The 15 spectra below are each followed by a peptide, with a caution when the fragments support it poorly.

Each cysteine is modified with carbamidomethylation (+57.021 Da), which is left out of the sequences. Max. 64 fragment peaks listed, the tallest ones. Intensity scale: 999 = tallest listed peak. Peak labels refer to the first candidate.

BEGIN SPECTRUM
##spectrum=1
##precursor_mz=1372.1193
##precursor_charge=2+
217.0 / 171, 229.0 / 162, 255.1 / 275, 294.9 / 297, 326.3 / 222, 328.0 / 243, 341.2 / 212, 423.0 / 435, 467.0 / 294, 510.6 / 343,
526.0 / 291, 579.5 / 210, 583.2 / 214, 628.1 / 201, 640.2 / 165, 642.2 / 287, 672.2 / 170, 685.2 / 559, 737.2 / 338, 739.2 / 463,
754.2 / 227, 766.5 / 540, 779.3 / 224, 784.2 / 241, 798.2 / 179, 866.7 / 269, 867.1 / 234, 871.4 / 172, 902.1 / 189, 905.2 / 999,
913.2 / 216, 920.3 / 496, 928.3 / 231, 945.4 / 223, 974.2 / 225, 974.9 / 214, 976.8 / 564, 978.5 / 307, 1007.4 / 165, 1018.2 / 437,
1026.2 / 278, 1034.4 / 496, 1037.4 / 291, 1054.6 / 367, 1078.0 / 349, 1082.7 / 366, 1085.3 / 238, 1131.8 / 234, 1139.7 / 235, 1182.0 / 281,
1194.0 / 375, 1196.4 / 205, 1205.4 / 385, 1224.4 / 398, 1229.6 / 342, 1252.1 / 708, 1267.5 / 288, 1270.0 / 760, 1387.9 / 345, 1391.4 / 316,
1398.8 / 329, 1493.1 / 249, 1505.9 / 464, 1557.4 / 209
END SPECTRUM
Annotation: none
Candidate: unassigned
Precursor neutral mass: 2742.224 Da

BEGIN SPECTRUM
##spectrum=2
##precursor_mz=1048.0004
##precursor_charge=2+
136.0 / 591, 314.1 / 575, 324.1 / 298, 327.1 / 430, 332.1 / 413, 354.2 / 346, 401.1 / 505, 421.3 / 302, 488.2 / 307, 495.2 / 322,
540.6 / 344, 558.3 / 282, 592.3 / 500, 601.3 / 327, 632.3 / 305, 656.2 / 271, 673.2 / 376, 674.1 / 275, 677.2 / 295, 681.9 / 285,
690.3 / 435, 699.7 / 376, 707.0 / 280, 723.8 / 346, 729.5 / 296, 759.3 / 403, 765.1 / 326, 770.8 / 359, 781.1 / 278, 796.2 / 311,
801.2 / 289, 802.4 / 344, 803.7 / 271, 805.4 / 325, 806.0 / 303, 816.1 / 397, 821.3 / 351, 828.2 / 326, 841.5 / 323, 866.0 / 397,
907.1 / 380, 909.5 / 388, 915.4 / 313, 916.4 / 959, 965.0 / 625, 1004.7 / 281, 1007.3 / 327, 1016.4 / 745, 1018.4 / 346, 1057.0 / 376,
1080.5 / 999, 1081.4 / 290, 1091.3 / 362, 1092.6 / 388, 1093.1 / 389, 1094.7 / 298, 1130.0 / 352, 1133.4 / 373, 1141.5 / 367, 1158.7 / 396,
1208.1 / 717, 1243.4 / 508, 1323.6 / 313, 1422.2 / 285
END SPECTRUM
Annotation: none
Candidate: unidentified
Precursor neutral mass: 2093.986 Da

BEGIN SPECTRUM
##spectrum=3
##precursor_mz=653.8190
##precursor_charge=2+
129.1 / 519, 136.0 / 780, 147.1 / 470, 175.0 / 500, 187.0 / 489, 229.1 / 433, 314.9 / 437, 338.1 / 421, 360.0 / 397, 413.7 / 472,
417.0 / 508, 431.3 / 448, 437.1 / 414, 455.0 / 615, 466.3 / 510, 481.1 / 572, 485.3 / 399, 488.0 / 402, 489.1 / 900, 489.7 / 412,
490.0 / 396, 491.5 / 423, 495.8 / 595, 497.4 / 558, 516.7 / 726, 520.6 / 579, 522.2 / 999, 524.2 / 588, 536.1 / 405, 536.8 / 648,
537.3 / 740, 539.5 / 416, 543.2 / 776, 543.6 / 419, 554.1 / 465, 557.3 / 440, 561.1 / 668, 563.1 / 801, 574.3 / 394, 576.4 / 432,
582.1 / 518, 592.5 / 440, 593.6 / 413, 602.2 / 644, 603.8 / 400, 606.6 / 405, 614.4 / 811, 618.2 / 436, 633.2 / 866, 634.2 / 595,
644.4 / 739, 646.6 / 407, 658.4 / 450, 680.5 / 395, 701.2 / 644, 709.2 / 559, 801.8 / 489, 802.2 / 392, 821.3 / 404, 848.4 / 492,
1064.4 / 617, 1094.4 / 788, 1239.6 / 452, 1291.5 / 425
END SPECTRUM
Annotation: 175.0 (y1), 489.1 (y4), 602.2 (y5), 701.2 (y6), 848.4 (y7), 1064.4 (y9)
Candidate: ELSEM[Oxidation]VLGQER 0.85
Formula: C53H91N15O21S; Matched intensity: 11%; Cleavages seen: 6 of 10; Precursor neutral mass: 1305.623 Da

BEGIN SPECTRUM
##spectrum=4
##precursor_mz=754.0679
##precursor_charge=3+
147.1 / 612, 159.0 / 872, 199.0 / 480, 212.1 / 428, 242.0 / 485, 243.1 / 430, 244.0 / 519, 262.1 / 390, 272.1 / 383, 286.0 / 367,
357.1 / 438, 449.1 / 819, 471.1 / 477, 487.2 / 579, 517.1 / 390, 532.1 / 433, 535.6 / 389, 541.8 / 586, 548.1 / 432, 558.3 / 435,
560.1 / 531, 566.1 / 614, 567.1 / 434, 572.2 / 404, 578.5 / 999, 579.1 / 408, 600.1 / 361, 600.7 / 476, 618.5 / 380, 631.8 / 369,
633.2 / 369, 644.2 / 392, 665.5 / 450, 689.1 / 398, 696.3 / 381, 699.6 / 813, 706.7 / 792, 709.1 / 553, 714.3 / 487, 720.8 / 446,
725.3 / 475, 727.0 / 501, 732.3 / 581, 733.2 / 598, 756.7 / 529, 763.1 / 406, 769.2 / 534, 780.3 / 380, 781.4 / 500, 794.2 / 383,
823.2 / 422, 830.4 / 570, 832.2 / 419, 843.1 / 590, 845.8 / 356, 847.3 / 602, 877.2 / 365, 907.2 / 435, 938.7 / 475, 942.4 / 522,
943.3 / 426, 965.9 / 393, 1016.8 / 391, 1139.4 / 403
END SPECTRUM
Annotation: none
Candidate: unknown
Precursor neutral mass: 2259.182 Da

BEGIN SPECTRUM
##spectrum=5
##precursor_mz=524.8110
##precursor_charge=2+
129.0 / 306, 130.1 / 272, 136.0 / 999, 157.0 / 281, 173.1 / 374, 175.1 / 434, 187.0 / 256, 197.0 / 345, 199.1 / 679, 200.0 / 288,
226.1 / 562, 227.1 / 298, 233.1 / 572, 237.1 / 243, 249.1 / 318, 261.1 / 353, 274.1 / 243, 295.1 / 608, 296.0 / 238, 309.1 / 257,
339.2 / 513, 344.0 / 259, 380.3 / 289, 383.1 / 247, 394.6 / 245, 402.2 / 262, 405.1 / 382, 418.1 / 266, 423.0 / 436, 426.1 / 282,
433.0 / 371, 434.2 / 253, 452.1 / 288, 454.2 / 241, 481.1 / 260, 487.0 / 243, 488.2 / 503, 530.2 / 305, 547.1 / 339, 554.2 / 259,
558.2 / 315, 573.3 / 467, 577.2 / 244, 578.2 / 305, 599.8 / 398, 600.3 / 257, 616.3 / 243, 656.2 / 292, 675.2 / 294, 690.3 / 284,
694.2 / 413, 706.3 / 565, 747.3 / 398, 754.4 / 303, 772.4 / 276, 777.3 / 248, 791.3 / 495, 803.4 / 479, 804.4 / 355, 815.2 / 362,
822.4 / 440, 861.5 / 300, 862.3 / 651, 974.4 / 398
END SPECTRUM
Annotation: 175.1 (y1), 547.1 (y5), 274.1 (y5++), 694.2 (y6), 822.4 (y7), 157.0 (y1-H2O), 199.1 (a2)
Candidate: LLQFLTASR 0.80
Precursor neutral mass: 1047.607 Da

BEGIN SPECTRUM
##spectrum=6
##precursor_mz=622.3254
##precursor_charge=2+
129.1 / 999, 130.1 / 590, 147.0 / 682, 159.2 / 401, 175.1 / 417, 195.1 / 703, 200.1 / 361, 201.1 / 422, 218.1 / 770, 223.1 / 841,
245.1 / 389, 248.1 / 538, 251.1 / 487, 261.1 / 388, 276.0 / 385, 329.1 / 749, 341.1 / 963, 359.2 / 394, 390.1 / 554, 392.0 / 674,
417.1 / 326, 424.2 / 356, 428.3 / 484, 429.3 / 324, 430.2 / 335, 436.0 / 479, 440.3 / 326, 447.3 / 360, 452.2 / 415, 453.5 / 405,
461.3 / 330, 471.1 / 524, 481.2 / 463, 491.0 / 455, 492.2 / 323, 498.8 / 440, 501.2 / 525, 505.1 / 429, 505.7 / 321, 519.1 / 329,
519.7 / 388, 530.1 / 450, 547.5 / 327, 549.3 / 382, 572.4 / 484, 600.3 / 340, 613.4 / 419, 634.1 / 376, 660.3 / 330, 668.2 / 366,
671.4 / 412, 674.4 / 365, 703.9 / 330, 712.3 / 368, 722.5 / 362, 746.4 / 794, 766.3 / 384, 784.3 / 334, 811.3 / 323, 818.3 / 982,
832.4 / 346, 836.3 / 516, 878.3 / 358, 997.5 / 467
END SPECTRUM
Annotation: 147.0 (y1), 218.1 (y2), 390.1 (y4), 461.3 (y5), 195.1 (b2), 712.3 (b7), 129.1 (y1-H2O), 248.1 (b3-H2O), 613.4 (p-H2O++)
Candidate: HGAFLDAAATAAK 0.70
Precursor neutral mass: 1242.636 Da

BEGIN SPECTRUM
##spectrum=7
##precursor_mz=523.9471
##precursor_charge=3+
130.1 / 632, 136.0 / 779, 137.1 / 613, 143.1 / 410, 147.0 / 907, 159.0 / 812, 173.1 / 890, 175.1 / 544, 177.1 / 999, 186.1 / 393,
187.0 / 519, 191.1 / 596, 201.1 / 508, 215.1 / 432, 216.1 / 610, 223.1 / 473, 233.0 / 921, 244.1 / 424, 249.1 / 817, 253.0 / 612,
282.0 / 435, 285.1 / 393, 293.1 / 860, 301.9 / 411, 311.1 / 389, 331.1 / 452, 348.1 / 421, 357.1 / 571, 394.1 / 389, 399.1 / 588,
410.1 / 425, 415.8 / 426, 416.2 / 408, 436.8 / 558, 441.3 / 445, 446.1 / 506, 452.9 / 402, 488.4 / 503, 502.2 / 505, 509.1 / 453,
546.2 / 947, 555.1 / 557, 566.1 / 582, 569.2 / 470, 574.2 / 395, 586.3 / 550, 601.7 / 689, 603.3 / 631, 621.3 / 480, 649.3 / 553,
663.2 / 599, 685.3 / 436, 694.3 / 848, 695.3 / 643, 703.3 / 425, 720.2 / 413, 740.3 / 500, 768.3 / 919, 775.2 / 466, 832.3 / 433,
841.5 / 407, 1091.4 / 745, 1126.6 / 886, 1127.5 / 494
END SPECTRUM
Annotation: 147.0 (y1), 502.2 (y4), 603.3 (y5), 740.3 (y6), 841.5 (y7), 1126.6 (y10), 685.3 (y12++), 201.1 (b2), 415.8 (b8++), 173.1 (a2), 159.0 (Imm-W), 1127.5 (y10 isotope)
Candidate: ISGWGDLTHTLIEK 0.80
Precursor neutral mass: 1568.819 Da

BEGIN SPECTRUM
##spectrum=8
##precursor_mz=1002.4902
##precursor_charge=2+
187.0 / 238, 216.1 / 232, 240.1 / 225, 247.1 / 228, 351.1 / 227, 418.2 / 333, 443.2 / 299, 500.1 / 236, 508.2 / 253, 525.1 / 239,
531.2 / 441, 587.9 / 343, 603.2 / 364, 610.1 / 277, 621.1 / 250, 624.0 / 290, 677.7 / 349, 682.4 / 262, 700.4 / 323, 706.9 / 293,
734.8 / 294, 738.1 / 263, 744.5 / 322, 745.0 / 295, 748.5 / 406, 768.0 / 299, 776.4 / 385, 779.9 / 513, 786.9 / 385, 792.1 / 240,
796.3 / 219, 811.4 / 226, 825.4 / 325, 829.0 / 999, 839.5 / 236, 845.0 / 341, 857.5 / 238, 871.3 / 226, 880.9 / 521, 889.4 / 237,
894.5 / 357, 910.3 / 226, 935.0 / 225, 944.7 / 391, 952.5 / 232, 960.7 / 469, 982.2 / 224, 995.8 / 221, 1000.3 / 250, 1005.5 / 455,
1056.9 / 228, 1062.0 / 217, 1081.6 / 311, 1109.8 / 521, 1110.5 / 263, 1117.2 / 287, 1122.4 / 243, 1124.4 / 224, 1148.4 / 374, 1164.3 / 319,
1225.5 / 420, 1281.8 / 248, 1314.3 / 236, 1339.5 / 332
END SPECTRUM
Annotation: none
Candidate: none found
Precursor neutral mass: 2002.966 Da

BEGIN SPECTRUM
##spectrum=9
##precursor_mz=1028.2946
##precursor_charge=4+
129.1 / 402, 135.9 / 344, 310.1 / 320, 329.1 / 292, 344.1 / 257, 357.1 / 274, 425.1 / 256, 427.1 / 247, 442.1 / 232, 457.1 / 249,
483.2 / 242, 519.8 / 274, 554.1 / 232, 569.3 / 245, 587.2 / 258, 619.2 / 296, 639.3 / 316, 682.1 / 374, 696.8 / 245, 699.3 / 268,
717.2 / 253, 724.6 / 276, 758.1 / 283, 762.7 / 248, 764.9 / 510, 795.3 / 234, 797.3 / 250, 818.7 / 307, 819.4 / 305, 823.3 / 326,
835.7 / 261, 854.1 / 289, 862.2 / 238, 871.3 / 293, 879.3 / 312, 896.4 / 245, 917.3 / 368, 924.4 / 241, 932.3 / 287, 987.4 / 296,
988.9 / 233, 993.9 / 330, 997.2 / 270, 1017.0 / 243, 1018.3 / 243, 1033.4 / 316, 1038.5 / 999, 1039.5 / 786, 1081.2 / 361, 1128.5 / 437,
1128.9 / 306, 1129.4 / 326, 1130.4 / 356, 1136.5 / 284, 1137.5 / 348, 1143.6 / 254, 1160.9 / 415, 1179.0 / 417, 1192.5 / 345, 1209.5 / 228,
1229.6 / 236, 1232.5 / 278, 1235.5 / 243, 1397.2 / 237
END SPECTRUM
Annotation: 1038.5 (y10), 519.8 (y10++), 1137.5 (y11), 569.3 (y11++), 988.9 (y19++), 1017.0 (y20++), 1179.0 (y23++), 1235.5 (y24++), 344.1 (b3), 619.2 (b5), 310.1 (b5++), 129.1 (y1-H2O), 699.3 (b6-NH3), 871.3 (b8-NH3), 924.4 (y17++ or y9-NH3), 1130.4 (b10 or y22++), 135.9 (Imm-Y), 1039.5 (y10 isotope)
Candidate: VEDFKPGDEIYTFVNPLLGGAYAEYIAVPANTVALKPK 0.90
Formula: C193H293N43O56; Matched intensity: 33%; Cleavages seen: 8 of 37; Precursor neutral mass: 4109.149 Da

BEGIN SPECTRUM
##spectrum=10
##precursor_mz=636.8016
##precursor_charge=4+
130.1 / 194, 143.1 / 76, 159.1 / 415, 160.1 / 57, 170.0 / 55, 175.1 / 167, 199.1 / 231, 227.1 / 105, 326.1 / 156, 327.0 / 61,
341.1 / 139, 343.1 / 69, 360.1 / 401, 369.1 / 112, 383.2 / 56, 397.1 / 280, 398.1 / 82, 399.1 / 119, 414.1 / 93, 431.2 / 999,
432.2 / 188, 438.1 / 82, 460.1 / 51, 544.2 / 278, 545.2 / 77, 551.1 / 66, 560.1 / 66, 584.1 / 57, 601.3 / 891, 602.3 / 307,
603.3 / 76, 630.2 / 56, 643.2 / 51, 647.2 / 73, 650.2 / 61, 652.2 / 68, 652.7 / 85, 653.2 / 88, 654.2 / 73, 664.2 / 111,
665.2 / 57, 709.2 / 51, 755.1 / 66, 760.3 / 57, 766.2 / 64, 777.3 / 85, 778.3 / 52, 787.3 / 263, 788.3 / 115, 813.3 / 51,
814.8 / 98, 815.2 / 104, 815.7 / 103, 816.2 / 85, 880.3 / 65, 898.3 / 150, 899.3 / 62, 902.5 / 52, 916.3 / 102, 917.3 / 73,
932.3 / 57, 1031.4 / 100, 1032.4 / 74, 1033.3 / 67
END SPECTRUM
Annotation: none
Candidate: not identified
Precursor neutral mass: 2543.177 Da

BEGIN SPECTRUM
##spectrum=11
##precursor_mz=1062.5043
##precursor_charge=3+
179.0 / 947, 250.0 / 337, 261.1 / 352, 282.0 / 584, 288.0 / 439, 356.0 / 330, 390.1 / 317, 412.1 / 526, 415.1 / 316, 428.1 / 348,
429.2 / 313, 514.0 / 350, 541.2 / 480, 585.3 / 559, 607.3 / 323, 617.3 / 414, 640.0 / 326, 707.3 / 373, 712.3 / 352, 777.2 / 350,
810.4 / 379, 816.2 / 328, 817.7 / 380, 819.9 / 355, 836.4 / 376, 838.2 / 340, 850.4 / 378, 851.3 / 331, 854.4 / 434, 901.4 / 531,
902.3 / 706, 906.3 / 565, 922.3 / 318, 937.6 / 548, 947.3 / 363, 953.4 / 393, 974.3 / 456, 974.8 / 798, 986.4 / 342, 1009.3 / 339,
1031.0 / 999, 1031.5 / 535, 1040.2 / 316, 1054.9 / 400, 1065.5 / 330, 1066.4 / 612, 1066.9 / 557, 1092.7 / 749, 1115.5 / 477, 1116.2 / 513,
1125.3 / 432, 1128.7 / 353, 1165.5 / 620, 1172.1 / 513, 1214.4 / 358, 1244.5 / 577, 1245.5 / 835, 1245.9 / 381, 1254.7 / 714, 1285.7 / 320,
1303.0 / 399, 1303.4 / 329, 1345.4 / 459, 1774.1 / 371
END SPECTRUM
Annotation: none
Candidate: no confident match
Precursor neutral mass: 3184.491 Da

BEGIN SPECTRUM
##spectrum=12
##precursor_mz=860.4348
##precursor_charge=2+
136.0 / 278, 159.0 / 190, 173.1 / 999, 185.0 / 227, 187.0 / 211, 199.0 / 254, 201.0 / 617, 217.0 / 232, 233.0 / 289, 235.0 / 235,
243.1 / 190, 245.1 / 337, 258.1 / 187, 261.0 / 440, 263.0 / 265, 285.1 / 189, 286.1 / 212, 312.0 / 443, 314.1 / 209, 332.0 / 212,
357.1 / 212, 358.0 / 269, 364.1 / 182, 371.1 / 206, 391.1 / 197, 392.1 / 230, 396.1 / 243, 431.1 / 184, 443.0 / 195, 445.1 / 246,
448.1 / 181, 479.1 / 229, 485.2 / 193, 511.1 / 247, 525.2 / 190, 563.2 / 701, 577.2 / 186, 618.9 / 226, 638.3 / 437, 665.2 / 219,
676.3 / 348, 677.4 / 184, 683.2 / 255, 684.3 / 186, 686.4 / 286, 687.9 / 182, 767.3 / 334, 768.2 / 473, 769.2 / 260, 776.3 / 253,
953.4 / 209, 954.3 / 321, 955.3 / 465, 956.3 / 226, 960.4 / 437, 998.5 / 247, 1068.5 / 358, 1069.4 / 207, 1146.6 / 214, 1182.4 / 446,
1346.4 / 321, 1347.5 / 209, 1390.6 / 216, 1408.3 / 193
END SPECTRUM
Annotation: 563.2 (y5), 676.3 (y6), 960.4 (y9), 1146.6 (y11), 638.3 (y12++), 1390.6 (y13), 217.0 (b2), 445.1 (b4), 258.1 (y2-H2O), 371.1 (y3-H2O), 199.0 (b2-H2O), 312.0 (b3-H2O), 677.4 (y6 isotope)
Candidate: ESLDESVANVISSLEK 0.90
Formula: C72H122N18O30; Matched intensity: 23%; Cleavages seen: 7 of 15; Precursor neutral mass: 1718.855 Da

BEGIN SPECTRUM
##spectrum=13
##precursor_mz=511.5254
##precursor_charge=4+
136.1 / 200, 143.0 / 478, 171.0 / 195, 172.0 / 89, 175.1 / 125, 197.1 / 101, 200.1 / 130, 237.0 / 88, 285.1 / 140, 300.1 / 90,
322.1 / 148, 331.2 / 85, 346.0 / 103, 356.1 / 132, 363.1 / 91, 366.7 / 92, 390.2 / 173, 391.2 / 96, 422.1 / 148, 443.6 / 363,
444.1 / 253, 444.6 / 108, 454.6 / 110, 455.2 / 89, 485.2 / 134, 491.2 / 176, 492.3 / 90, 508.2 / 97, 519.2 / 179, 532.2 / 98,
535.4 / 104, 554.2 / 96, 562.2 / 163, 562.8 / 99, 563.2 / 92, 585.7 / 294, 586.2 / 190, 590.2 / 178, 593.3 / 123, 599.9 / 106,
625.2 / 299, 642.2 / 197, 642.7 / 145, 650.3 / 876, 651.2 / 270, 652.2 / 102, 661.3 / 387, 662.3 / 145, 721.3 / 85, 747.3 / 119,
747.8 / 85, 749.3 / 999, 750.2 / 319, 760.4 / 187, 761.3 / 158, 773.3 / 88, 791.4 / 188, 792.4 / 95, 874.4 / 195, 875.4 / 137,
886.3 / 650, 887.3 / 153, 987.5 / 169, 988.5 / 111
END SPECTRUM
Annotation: none
Candidate: unknown
Precursor neutral mass: 2042.072 Da

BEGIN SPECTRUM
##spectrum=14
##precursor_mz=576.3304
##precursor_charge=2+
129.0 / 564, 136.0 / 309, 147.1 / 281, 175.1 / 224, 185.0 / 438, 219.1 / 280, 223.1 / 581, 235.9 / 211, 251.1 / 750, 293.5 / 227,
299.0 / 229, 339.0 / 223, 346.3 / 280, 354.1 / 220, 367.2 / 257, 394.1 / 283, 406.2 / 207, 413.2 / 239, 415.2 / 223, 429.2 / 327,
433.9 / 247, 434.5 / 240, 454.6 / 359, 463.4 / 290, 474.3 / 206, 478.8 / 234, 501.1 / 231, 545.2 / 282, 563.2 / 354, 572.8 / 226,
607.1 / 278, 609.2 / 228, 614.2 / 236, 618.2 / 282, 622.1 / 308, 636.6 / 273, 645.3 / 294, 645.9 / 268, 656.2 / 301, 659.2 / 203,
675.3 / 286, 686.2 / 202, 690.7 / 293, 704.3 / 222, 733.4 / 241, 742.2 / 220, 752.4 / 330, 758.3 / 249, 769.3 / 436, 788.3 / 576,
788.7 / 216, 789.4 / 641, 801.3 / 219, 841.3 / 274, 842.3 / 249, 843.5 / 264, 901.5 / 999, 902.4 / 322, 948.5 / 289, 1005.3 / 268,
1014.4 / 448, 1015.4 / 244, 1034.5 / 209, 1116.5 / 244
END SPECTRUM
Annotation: 175.1 (y1), 788.3 (y7), 901.5 (y8), 1014.4 (y9), 251.1 (b2), 563.2 (b5), 545.2 (b5-H2O), 223.1 (a2), 902.4 (y8 isotope), 1015.4 (y9 isotope)
Candidate: HLIAQTAELR 0.75
Precursor neutral mass: 1150.646 Da

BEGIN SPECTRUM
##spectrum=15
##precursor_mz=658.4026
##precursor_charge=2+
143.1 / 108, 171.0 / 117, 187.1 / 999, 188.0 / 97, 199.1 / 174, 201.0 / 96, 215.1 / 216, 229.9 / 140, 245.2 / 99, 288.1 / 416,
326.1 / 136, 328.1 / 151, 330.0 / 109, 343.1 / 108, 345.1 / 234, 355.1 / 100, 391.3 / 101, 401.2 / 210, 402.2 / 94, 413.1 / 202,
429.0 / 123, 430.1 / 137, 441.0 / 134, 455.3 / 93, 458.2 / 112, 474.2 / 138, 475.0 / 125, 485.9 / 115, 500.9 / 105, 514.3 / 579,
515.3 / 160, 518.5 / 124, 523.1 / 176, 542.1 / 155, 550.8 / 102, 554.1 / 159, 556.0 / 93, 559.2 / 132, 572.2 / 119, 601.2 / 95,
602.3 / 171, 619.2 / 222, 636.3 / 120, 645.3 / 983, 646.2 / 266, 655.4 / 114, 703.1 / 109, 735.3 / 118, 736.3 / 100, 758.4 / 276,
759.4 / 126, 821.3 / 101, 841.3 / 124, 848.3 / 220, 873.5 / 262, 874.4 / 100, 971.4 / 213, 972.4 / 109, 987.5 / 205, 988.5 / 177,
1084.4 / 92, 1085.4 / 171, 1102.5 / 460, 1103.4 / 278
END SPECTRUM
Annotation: 523.1 (y4), 636.3 (y5), 735.3 (y6), 848.3 (y7), 355.1 (b3), 391.3 (y3-NH3), 199.1 (a2)
Candidate: LLQLIVIDNFK 0.70
Precursor neutral mass: 1314.791 Da

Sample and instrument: Derived from Trichodesmium erythraeum IMS101. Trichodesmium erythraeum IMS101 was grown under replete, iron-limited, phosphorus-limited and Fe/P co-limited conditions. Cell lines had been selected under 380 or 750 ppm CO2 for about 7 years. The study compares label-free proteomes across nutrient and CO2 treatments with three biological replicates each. Experimental condition: strain: IMS101. Digestion enzyme: trypsin. Spectrometer: Orbitrap Fusion. Fragment tolerance: 0.5 m/z.